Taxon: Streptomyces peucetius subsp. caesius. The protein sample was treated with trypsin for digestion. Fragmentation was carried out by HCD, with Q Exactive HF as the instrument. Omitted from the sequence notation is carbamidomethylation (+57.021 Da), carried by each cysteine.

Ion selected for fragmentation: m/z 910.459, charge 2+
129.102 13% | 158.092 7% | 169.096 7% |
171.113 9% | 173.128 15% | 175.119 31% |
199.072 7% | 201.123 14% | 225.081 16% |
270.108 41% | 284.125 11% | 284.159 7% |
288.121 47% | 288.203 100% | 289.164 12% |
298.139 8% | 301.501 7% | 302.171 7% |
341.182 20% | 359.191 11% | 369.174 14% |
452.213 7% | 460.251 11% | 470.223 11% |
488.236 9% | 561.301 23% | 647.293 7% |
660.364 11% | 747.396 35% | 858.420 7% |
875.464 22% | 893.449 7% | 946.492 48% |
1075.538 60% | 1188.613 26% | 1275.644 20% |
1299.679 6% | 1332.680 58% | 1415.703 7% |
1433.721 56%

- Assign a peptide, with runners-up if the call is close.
  ADTVTGSLEAQSVTGDLR
Reliability: almost certain, 99%

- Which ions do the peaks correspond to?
  175.119 y1, 288.203 y2, 460.251 y4, 561.301 y5, 660.364 y6, 747.396 y7, 875.464 y8, 946.492 y9, 1075.538 y10, 1188.613 y11, 1275.644 y12, 1332.680 y13, 1433.721 y14, 288.121 b3, 488.236 b5, 158.092 y1-17, 858.420 y8-17, 1415.703 y14-18, 270.108 b3-18, 369.174 b4-18, 470.223 b5-18, 173.128 int(TV-28), 201.123 int(TV), 284.159 int(TVT-18), 302.171 int(TVT), 359.191 int(TVTG)